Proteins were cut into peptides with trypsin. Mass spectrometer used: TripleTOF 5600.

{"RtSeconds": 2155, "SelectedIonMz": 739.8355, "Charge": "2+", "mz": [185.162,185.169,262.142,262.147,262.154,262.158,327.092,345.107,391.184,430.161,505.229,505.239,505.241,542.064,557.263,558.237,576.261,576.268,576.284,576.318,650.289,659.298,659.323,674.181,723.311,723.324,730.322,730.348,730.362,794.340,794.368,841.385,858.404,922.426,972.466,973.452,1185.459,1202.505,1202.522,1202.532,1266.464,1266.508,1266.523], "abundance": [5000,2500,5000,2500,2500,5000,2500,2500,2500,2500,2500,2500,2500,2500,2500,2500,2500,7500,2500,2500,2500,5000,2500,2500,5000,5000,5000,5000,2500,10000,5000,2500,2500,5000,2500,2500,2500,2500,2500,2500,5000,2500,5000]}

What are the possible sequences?
LVDDNQAM[+15.9949]ANESR [secure, 99%]

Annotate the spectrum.
794.340: y7; 576.268: y5; 185.162: a2; 723.311: y6; 730.348: y7-CH4SO; 262.154: y2; 345.107: internal-DDN; 505.239: y4; 557.263: b5; 1202.505: y11-CH4SO; 1266.508: y11